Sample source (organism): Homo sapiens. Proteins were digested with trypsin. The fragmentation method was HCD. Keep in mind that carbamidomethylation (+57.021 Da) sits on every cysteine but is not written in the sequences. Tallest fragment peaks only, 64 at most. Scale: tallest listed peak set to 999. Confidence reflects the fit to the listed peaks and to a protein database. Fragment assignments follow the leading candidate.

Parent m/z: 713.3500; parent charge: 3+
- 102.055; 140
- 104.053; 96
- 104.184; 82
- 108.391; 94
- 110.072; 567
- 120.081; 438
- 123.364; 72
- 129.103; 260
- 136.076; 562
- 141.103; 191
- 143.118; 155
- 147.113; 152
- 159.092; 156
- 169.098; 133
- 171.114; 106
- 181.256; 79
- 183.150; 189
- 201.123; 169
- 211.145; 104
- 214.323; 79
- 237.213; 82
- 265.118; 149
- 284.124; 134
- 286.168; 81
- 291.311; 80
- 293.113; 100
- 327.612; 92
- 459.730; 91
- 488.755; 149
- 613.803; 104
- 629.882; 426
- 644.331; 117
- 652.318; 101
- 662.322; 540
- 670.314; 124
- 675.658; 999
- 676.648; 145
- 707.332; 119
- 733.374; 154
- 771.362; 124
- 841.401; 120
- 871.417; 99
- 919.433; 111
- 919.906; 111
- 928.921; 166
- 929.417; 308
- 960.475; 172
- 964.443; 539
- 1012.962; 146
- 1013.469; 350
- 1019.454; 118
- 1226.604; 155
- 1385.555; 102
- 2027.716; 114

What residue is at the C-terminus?
Residue: lysine (K).

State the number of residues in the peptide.
Its length is 19 residues.

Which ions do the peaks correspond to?
ion	m/z
Imm-E	102.055
Imm-H	110.072
Imm-F	120.081
y1-H2O	129.103
y1	147.113
Imm-W	159.092
a2	183.150
b2	211.145
int. PAD	284.124
y11++	613.803
y18+++	675.658
parent-H2O+++	707.332
y7	733.374
y13++	771.362
y15++	871.417
y16++	928.921
y16++ M+1	929.417
y9	960.475
y17++	964.443
y18++	1012.962
y18++ M+1	1013.469
y11	1226.604

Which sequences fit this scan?
IPADSLEWHENLGHGSFTK
P(correct): 99%
Alternatives: none